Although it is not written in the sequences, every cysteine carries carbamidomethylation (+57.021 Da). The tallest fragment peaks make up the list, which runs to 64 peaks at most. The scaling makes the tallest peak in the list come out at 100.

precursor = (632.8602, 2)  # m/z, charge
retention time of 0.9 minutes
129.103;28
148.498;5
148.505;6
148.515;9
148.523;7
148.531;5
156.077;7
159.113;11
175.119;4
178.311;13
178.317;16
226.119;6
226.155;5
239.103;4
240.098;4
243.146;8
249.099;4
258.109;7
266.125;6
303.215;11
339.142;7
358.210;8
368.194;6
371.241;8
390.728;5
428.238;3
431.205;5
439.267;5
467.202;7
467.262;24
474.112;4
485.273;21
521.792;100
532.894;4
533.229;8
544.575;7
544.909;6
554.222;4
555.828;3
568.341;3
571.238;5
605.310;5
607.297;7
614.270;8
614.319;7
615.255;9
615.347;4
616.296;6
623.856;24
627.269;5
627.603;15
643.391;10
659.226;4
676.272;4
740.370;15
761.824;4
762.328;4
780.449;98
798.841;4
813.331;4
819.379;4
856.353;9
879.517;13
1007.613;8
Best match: EQKVPAAKTRH
Est. probability: 99%
Modified residues: none
Formula: C54H93N19O16
Theoretical neutral mass: 1263.7048 Da
Precursor mass error: +0.9 ppm
Matched intensity: 34%
Bond coverage: 5 of 10
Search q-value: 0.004
Source protein: N-acetylmuramoyl-L-alanine amidase (PGLYRP2, Q96PD5)
Specificity: one end was not made by the enzyme
Labelled peaks:
  780.449 y7
  623.856 parent-H2O^2+
  467.262 b4-H2O
  485.273 b4
  879.517 y8
  1007.613 y9
  358.210 a3
  156.077 y1
  258.109 b2
  368.194 b3-H2O
  390.728 y7^2+
  240.098 b2-H2O
  568.341 y10^2+

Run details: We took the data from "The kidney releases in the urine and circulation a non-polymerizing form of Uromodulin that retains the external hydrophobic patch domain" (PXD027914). Taxon: Homo sapiens. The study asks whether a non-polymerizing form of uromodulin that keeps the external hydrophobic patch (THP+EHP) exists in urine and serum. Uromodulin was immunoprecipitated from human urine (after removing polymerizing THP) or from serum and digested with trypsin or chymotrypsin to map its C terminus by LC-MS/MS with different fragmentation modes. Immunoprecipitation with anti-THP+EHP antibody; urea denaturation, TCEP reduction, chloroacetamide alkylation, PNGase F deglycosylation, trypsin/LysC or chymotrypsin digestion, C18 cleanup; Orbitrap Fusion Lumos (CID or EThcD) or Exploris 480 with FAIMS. Conditions of this sample: method: Orbitrap Fusion Lumos, chymotrypsin digest, EThcD. Digestion: chymotrypsin. Fragmented using HCD.